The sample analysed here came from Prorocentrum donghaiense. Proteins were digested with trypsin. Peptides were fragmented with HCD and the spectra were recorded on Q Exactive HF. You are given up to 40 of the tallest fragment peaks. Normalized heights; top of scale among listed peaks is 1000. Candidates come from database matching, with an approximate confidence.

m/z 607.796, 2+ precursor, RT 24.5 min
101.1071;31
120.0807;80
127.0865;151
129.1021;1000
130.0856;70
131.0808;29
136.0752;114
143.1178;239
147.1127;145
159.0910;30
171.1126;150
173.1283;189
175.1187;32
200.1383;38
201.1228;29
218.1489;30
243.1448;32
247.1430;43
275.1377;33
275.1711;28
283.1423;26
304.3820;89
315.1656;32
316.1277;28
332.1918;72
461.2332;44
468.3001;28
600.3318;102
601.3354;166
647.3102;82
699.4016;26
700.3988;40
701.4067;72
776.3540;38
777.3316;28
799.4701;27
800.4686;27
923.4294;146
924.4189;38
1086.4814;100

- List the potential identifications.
  * KYFEWENAK, probability 0.99

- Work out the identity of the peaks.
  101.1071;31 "a1+"
120.0807;80 "Imm-F"
127.0865;151 "none"
129.1021;1000 "y1-H2O+"
130.0856;70 "y1-NH3+"
131.0808;29 "none"
136.0752;114 "Imm-Y"
143.1178;239 "none"
147.1127;145 "y1+"
159.0910;30 "Imm-W"
171.1126;150 "none"
173.1283;189 "none"
175.1187;32 "none"
200.1383;38 "y2-H2O+"
201.1228;29 "y2-NH3+"
218.1489;30 "y2+"
243.1448;32 "none"
247.1430;43 "none"
275.1377;33 "b2-NH3+"
275.1711;28 "none"
283.1423;26 "none"
304.3820;89 "none"
315.1656;32 "y3-NH3+"
316.1277;28 "none"
332.1918;72 "y3+"
461.2332;44 "y4+"
468.3001;28 "none"
600.3318;102 "none"
601.3354;166 "none"
647.3102;82 "y5+"
699.4016;26 "none"
700.3988;40 "none"
701.4067;72 "none"
776.3540;38 "y6+"
777.3316;28 "none"
799.4701;27 "none"
800.4686;27 "none"
923.4294;146 "y7+"
924.4189;38 "none"
1086.4814;100 "y8+"

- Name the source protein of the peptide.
  methionine adenosyltransferase (PCOR1329_LOCUS75267, A0ABN9XBK8, Prorocentrum cordatum), residues 428 to 436 (other genes whose proteins hold it: 6).

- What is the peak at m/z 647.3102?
  Ion y5+ is the peak at m/z 647.3102: the last 5 residues (WENAK), charge 1+.

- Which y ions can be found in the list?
  y1, y2, y3, y4, y5, y6, y7 and y8.